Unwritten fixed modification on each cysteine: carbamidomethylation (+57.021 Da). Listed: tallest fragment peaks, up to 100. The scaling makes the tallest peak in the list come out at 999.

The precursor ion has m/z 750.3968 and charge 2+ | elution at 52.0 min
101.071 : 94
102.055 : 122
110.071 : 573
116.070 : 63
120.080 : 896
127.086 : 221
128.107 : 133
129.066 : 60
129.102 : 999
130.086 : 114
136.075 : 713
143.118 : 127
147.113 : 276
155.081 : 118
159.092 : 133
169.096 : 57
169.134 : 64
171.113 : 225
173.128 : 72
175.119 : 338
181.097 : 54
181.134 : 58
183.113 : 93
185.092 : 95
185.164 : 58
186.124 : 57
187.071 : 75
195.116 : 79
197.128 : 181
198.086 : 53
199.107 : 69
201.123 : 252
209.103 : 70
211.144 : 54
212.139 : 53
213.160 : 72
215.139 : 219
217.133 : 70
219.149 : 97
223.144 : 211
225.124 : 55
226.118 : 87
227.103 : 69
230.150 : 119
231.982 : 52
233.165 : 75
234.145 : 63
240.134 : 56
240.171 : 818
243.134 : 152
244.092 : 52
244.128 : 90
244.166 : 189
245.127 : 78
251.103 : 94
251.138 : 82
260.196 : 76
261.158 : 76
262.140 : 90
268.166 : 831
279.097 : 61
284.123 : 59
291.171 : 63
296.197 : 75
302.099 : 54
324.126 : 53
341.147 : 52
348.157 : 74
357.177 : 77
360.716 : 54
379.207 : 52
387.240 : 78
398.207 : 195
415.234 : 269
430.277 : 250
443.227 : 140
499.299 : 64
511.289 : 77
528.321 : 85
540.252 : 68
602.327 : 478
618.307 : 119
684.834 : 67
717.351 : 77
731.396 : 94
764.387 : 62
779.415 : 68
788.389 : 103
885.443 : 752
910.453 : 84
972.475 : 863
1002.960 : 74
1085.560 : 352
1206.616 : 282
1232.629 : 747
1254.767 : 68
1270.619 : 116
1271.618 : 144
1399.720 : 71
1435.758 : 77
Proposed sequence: [+26.0157]-QIFISPADGDLAAR
Reliability: 75%
Measured neutral mass: 1498.779 Da
Explained peaks: 120.08 = immonium F, 972.48 = y10, 268.17 = b2, 240.17 = a2, 885.44 = y9, 1232.63 = y12, 602.33 = y6, 1085.56 = y11, 175.12 = y1, 415.23 = b3, 201.12 = int. IS, 430.28 = y4, 127.09 = a1, 398.21 = b3-17, 443.23 = y9^2, 155.08 = b1, 788.39 = y8, 185.09 = int. SP, 101.07 = immonium Q, 183.11 = int. IS-18, 528.32 = b4, 251.14 = b2-17, 387.24 = a3, 357.18 = int. GDLA, 511.29 = b4-17, 717.35 = y7, 261.16 = int. IF, 187.07 = int. AD, 233.17 = int. IF-28, 173.13 = int. IS-28, 284.12 = int. PAD, 169.10 = int. PA, 341.15 = int. PADG, 244.09 = int. ADG

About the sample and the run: Sample source (organism): Prevotella intermedia ATCC 25611 = DSM 20706. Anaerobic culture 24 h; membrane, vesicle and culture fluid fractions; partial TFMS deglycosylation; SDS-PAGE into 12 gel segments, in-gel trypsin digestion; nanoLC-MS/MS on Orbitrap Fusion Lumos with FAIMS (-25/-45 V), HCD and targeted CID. The sample: strain: ATCC 25611; medium: brain-heart infusion and tryptic soy broth with hemin, vitamin K and cysteine; time: 24 h growth. Proteins were cut into peptides with trypsin. Acquisition was done on Orbitrap Fusion Lumos.